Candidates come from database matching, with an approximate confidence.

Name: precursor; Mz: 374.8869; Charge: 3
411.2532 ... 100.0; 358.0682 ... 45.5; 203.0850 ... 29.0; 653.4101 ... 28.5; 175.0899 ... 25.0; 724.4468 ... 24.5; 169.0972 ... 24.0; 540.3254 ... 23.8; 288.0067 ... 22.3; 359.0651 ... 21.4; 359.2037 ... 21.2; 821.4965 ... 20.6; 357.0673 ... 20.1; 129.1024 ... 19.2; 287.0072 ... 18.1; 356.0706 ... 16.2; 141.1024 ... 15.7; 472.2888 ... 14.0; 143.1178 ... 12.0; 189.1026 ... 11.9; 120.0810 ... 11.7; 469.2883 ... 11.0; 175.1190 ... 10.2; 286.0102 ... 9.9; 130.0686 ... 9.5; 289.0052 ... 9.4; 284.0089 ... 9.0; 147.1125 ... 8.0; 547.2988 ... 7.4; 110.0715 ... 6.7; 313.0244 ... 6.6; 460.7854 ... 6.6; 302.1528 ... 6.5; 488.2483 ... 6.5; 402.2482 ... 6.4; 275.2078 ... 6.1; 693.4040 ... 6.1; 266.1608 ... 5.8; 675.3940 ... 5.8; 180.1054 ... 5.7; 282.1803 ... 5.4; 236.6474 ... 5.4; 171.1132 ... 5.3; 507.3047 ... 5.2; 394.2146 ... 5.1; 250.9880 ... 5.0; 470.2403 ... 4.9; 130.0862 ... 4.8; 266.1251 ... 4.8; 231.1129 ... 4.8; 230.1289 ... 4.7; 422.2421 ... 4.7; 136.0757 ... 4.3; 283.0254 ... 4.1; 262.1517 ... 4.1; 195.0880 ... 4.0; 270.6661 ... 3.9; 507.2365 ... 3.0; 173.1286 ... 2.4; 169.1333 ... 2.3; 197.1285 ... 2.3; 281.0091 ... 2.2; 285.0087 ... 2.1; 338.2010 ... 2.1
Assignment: MAVPALAGHKK
Assignment confidence: 99%
Modified residues: none; Elemental formula: C50H87N15O12S; Calculated monoisotopic mass: 1121.6379 Da; Precursor error: +0.8 ppm; Bonds covered: 8 of 10; Observed mass: 1121.639 Da; Order taken from the database: M1-A2, G8-H9
Marked peaks: y1 (147.1125), y2 (275.2078), y4 (469.2883), y5 (540.3254), y5^2 (270.6661), y6 (653.4101), y7 (724.4468), y8 (821.4965), y8^2 (411.2532), y9^2 (460.7854), b2 (203.0850), b3 (302.1528), b5 (470.2403), y1-H2O (129.1024), y1-NH3 (130.0862), y5-NH3^2 (262.1517), a2 (175.0899), PA-CO internal (141.1024), AV-CO internal (143.1178), PA internal (169.0972), VP-CO internal (169.1333), AV internal (171.1132), GH internal (195.0880), VP internal (197.1285), AGH internal (266.1251), HK internal (266.1608), PAL internal (282.1803), PALAGH internal (547.2988), immonium H (110.0715)

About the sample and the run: Organism of origin: Homo sapiens. Dissociation method: HCD.